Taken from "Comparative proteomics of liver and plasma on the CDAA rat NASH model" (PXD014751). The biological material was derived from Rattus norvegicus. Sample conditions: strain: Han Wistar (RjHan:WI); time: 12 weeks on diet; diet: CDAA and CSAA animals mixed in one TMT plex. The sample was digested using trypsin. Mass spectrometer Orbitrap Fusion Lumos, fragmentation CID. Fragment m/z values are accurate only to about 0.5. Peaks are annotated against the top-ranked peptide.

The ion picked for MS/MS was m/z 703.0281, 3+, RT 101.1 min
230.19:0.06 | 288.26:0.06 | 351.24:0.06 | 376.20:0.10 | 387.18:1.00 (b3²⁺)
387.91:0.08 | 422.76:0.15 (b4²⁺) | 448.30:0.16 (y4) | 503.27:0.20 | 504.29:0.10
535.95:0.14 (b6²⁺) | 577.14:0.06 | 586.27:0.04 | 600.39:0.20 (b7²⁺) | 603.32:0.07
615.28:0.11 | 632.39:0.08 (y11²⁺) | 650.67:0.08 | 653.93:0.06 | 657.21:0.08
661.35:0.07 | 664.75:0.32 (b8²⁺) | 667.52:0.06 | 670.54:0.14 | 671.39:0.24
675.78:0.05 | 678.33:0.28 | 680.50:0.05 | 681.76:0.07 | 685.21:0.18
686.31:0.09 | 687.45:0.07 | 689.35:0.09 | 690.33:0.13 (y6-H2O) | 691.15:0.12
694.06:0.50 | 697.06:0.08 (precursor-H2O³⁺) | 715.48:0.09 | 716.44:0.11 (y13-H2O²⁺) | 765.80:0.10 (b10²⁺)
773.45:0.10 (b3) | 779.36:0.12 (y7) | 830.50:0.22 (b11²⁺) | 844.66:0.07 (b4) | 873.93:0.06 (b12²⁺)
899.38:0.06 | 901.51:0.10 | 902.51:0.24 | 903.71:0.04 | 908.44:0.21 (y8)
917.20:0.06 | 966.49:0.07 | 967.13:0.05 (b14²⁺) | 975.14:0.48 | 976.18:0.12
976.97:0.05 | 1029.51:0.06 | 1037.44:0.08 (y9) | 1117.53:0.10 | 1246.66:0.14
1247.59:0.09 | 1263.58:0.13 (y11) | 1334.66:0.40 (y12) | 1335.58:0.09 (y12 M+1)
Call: [TMT6plex]-AK[TMT6plex]DAPEEEAMESSVR, 0.99
Modifications: a TMT 6/10/11-plex tag on the N-terminus and a TMT 6/10/11-plex tag on K2; Molecular formula: C82[13C]8H149N21[15N]2O32S; Precursor mass error: -2.1 ppm; Explained intensity: 45%; Bond coverage: 9 of 14; From protein: Polymeric immunoglobulin receptor (Pigr, P15083); Species: Rattus norvegicus; Observed mass: 2106.062 Da; Order taken from the database: A1-D3, P5-E6, A9-M10, S13-V14